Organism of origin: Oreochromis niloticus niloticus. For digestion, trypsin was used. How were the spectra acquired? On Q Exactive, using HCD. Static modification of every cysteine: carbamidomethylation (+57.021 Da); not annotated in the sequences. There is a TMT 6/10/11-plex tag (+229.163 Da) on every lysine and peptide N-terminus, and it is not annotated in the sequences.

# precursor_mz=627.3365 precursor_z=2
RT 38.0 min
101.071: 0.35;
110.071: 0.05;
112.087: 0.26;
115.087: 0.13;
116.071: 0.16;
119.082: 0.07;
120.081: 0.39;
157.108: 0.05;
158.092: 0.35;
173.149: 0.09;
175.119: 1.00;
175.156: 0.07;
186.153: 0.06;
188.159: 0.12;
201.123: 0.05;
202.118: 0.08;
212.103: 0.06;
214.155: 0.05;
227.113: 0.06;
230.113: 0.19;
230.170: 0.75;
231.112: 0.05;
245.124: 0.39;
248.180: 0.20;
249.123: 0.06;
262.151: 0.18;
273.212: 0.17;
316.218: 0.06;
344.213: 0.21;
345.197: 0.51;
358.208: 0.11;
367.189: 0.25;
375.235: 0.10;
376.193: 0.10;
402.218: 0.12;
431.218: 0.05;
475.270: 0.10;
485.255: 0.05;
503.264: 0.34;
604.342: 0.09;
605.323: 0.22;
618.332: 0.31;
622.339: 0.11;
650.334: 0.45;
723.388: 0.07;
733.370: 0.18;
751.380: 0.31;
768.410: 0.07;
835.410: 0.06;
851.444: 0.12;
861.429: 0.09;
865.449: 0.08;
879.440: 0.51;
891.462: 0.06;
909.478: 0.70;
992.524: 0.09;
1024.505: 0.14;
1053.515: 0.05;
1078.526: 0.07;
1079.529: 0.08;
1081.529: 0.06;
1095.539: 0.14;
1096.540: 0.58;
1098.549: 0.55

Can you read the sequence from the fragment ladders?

Converting the precursor at m/z 627.3365 (2+) to neutral mass gives 1252.658 Da.

y-ion ladder, read starting at the C-terminus, from H2O plus a proton (19.018):
y1 175.119: +156.101 = R
y2 262.151: +87.032 = S
y3 375.235: +113.084 = L/I
y5 604.342: +229.107 = a gap that may be Q + T (this step gives no order)
y? 909.478: +305.136 = residues left unassigned
End of the y ladder to MH+: 344.19 = D with the terminal +229.16

b ladder, read from the N-terminal end, beginning with a proton (1.007):
b1 345.197: +344.190 = D with the terminal +229.16
b2 402.218: +57.021 = G
b3 503.264: +101.046 = T
b4 650.334: +147.070 = F
b5 751.380: +101.046 = T
b6 879.440: +128.060 = Q
b7 992.524: +113.084 = L/I
Spacing between the final b ion and MH+ minus water: 243.13 = a gap that may be R + S (this step gives no order)

Peptide matched to the spectrum: DGTFTQISR, computed mass 1252.661 Da. These steps cannot tell L from I.

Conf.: 99%
Peak assignments: y1 = 175.119 | y2 = 262.151 | y3 = 375.235 | y5 = 604.342 | y8 = 909.478 | b1 = 345.197 | b2 = 402.218 | b3 = 503.264 | b4 = 650.334 | b5 = 751.380 | b6 = 879.440 | b7 = 992.524 | y1-H2O = 157.108 | y1-NH3 = 158.092 | y2-NH3 = 245.124 | y3-NH3 = 358.208 | y8-H2O = 891.462 | b3-H2O = 485.255 | b5-H2O = 733.370 | b6-H2O = 861.429 | a3 = 475.270 | a4 = 622.339 | a5 = 723.388 | a6 = 851.444 | p-H2O++ = 618.332 | internal IS = 201.123 | internal TQ-CO = 202.118 | internal TQ-H2O = 212.103 | internal TQ = 230.113 | internal TF-H2O = 231.112 | internal TF = 249.123 | Q immonium = 101.071 | R-NH3 immonium = 112.087 | F immonium = 120.081 | intact tag = 230.170